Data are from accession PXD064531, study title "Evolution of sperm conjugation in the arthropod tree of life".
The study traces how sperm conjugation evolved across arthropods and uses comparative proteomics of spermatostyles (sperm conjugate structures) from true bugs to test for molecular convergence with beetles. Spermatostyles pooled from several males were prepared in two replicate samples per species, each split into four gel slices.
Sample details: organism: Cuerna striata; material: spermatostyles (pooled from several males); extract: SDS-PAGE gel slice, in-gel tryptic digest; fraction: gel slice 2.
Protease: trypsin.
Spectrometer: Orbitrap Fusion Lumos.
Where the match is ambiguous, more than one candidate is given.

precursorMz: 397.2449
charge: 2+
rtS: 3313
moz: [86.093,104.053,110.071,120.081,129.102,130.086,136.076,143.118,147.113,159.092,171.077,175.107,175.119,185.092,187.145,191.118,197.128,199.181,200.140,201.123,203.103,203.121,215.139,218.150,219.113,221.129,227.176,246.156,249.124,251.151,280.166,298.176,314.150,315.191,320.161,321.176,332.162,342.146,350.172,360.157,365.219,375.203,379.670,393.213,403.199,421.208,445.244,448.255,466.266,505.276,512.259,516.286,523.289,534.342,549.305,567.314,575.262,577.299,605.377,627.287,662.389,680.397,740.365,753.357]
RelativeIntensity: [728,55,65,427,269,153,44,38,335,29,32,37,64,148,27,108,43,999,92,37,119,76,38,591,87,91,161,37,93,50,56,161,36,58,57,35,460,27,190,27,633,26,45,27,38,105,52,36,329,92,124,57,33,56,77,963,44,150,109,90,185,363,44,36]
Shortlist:
  LLTTFAK (0.99)
Molecular formula: C38H64N8O10
Calculated monoisotopic mass: 792.4745 Da
Error: +0.9 ppm
Cleavages seen: 6 of 6
Protein match: Dynein heavy chain AAA lid domain-containing protein (g.40551, A0A1B6G9M4)
Residues: 80-86
Observed mass: 792.475 Da
Peak labels: imm F at 120.08 | y_1-H2O at 129.10 | y_1-NH3 at 130.09 | y_1 at 147.11 | int(TT-CO) at 175.11 | int(TT-H2O) at 185.09 | int(LT-CO) at 187.15 | int(FA-CO) at 191.12 | int(LT-H2O) at 197.13 | a_2 at 199.18 | y_2-H2O at 200.14 | y_2-NH3 at 201.12 | int(TT) at 203.10 | int(LT) at 215.14 | y_2 at 218.15 | int(FA) at 219.11 | int(TF-CO) at 221.13 | b_2 at 227.18 | int(TF) at 249.12 | int(TFA) at 320.16 | int(TTF-H2O) at 332.16 | int(TTF) at 350.17 | y_3 at 365.22 | int(TTFA) at 421.21 | y_4-H2O at 448.26 | y_4 at 466.27 | y_5-H2O at 549.31 | y_5 at 567.31 | y_6-H2O at 662.39 | y_6 at 680.40